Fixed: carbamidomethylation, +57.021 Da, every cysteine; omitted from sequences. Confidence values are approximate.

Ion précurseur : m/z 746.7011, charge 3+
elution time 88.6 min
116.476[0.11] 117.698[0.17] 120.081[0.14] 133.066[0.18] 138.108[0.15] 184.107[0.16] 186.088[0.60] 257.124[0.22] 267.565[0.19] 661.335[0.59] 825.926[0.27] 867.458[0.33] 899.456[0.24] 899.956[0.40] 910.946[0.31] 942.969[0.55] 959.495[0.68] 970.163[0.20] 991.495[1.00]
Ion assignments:
120.081 imm(F)
186.088 b2
257.124 b3
661.335 y16^3
825.926 y13^2
867.458 y14-CH4SO^2
899.456 y14^2
899.956 y14^2 isotope
942.969 y15^2
959.495 y16-CH4SO^2
991.495 y16^2
Candidate: ANAPSFFM[Oxidation]ADELRQELINR, probability 90%
Molecular formula: C97H152N28O31S
Calculated monoisotopic mass: 2237.0899 Da
Error: -3.8 ppm
Intensity explained: 78%
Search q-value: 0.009
Source protein: PAN2-PAN3 deadenylation complex subunit PAN3 (PAN3, Q58A45)
Protein positions: 438-456
Measured neutral mass: 2237.081 Da
Order not shown by the fragments: A1-N2, F7-R19

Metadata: The sample comes from Homo sapiens. Recorded for this sample: strain: RPMI8226; material: myeloma cell line immunoprecipitate; genotype: transfected with HA-EZH2 plasmid; treatment: anti-HA immunoprecipitation (bait HA-EZH2); extract: anti-HA immunoprecipitate, SDS-PAGE gel band, trypsin digest. Peptides were produced with trypsin as the protease. Instrument: LTQ Orbitrap (fragmentation by HCD).